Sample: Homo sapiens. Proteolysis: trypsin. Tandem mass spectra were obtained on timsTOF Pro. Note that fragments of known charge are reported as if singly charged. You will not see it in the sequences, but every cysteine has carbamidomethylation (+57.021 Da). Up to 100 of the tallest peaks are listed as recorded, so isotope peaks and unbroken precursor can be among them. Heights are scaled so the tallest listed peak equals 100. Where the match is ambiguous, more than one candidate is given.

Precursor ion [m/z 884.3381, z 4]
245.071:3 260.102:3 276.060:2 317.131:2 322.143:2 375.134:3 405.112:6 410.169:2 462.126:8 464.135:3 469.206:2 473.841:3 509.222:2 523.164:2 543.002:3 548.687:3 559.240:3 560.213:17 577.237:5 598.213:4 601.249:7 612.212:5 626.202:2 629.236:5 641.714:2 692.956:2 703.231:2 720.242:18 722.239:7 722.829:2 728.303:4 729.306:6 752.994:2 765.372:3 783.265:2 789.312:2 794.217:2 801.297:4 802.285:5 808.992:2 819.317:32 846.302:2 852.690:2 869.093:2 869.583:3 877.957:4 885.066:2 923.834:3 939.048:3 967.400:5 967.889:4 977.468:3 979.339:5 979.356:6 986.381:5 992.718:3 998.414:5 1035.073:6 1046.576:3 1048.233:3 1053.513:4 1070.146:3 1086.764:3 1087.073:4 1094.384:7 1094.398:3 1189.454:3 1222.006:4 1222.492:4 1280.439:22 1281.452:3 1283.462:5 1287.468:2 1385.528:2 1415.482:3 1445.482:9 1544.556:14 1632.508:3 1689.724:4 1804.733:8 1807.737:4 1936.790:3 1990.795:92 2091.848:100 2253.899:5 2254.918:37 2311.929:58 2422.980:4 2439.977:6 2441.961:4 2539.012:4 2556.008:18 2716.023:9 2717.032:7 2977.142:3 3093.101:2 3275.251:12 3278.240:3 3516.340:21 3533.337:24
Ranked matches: {"CVN[Deamidated]GQCVCDEGYTGEDCSQLRCPNDCHSR": 0.98}
Theoretical neutral mass: 3533.3217 Da
Intensity explained: 66%
Bond coverage: 17 of 28
From protein: Tenascin (TNC, P24821)
Precursor neutral mass: 3533.323 Da
Explained peaks:
ion	m/z
b(2)	260.102
int. GYT	322.143
b(3)	375.134
int. CDE	405.112
y(4)	559.240
b(5)	560.213
y(9)++	601.249
b(6)-NH3	703.231
b(6)	720.242
b(7)-H2O	801.297
b(7)-NH3	802.285
b(7)	819.317
y(23)+++	939.048
y(15)++	967.400
b(8)	979.339
y(25)+++	1035.073
b(9)	1094.384
b(11)	1280.439
b(11) isotope	1281.452
b(13)	1544.556
y(13)	1689.724
y(14)	1804.733
y(16)	1990.795
y(17)	2091.848
y(18)	2254.918
y(19)	2311.929
y(20)-H2O	2422.980
y(21)-NH3	2539.012
y(21)	2556.008
y(22)	2716.023
y(22) isotope	2717.032
y(27)	3275.251